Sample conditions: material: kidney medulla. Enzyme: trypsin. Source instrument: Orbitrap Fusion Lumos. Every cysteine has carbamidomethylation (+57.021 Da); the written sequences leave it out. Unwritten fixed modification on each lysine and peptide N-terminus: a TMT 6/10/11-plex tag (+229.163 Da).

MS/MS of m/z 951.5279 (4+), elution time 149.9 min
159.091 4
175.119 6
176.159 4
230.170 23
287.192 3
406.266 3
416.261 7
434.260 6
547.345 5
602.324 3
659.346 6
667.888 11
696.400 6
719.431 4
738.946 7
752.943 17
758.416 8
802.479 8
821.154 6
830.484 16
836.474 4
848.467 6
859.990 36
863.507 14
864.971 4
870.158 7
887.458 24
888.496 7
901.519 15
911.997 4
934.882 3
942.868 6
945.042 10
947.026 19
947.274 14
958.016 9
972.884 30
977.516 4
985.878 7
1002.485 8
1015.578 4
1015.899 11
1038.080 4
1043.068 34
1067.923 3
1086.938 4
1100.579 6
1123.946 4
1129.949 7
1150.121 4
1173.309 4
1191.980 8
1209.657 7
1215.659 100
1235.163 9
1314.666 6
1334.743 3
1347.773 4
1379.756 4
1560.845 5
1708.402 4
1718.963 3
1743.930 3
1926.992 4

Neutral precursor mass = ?
Applying (m/z − 1.00728) × 4 yields 3802.082 Da.

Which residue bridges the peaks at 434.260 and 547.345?
Observed difference: 113.085. Matching residue: leucine or isoleucine (L/I). Residue mass: 113.084.

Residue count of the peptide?
It contains 30 residues.

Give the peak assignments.
159.091 [imm W]; 175.119 [y1]; 230.170 [cleaved tag]; 287.192 [b1]; 406.266 [a2]; 416.261 [y4]; 434.260 [b2]; 547.345 [b3]; 602.324 [y6]; 659.346 [y7]; 667.888 [b8^2+]; 696.400 [b9^2+]; 719.431 [b5]; 752.943 [b10^2+]; 758.416 [y8]; 802.479 [b11^2+]; 830.484 [b17^3+]; 848.467 [b6]; 859.990 [b12^2+]; 863.507 [b18^3+]; 864.971 [y15^2+]; 887.458 [y9]; 888.496 [b13^2+]; 901.519 [b19^3+]; 942.868 [y23^3+]; 945.042 [b14^2+]; 947.026 [prec-H2O^4+]; 947.274 [prec-NH3^4+]; 958.016 [y16^2+]; 972.884 [b21^3+]; 977.516 [b7]; 985.878 [y24^3+]; 1002.485 [y10]; 1015.899 [b22^3+]; 1038.080 [b15^2+]; 1043.068 [y18^2+]; 1067.923 [b24^3+]; 1086.938 [b25^3+]; 1100.579 [y19^2+]; 1123.946 [y28^3+]; 1129.949 [b26^3+]; 1150.121 [y20^2+]; 1235.163 [y22^2+]; 1314.666 [y13]; 1718.963 [b12]

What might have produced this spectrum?
#1 GFLTAEEKGLVN[Deamidated]GLWGKVNVDEVGGEALGR (99%)

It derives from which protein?
Hemoglobin subunit beta-A/B (HBB, P07412), residues 1 to 30.